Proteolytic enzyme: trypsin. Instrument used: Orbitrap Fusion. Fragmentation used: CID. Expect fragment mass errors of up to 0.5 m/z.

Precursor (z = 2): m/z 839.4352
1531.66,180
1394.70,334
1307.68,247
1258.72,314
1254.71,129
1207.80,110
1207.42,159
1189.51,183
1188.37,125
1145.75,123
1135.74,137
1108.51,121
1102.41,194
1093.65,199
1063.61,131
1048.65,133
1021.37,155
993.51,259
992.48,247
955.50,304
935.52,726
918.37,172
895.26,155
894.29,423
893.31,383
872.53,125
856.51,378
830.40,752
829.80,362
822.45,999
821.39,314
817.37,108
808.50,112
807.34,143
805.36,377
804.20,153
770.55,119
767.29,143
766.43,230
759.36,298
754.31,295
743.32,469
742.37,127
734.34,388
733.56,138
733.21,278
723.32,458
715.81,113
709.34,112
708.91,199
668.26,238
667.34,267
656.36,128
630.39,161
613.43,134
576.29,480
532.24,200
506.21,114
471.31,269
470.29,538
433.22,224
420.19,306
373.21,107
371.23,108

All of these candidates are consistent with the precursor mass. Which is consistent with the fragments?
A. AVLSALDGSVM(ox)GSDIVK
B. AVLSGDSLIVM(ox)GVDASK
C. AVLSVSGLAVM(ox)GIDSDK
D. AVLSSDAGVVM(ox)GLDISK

B

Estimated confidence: confident
Fragment matches: 371.23: b4; 420.19: y4; 576.29: y6; 630.39: b7; 723.32: y7; 743.32: b8; 754.31: y15^2+; 804.20: y16^2+; 805.36: y8-NH3; 822.45: y8; 830.40: p-H2O^2+; 856.51: b9; 935.52: y9; 955.50: b10; 1048.65: y10; 1135.74: y11; 1258.72: b13; 1307.68: y13; 1394.70: y14; 1531.66: b16